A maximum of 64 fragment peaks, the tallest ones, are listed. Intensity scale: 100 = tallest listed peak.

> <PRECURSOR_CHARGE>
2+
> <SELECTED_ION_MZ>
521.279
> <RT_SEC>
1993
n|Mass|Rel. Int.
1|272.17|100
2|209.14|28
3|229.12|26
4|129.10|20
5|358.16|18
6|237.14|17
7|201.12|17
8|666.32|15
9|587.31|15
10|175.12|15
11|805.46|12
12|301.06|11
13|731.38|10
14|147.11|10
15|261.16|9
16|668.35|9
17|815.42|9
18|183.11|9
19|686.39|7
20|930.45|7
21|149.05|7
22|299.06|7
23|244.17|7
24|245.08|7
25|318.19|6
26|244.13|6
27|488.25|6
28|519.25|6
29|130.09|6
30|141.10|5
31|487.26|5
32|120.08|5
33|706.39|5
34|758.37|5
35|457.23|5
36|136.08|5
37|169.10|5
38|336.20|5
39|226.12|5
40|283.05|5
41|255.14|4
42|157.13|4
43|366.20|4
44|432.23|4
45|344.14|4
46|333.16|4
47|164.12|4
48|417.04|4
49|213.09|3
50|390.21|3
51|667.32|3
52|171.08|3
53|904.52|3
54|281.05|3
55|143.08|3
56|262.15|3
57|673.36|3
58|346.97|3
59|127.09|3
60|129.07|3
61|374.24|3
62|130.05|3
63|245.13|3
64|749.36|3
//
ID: AAPAPFPQSR
Posterior probability: 0.90
Formula: C47H72N14O13
Monoisotopic mass: 1040.5403 Da
Intensity explained: 9%
Peak assignments:
mz,ion
175.12,y1
262.15,y2
390.21,y3
487.26,y4
731.38,y6
366.20,y6²⁺
143.08,b2
245.13,y2-NH3
120.08,Imm-F
Likely interfering peptide: LDEVVTDPR/2 at m/z 522.27, with b2 229.12, y2 272.17, b3 358.16, b4 457.23, y4 488.25, y5 587.31, y6 686.39, y8 930.45

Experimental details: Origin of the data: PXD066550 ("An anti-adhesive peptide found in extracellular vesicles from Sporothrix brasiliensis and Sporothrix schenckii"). The sample under study is from Sporothrix sp. Extracellular vesicles were isolated from two sporotrichosis agents, Sporothrix brasiliensis and Sporothrix schenckii, grown on solid medium, and their protein cargo was characterised by label-free proteomics to find shared and species-specific components. Three biological replicates per species were run, mostly in technical duplicate. EVs lyophilized, bead-lysed in 8 M urea, reduced (DTT), alkylated (iodoacetamide), trypsin-digested, stage-tip desalted; nanoLC C18 90-min gradient on Orbitrap Exploris 480, DDA with HCD. Enzyme used for proteolysis: trypsin. Instrument: Orbitrap Exploris 480; fragmentation: HCD.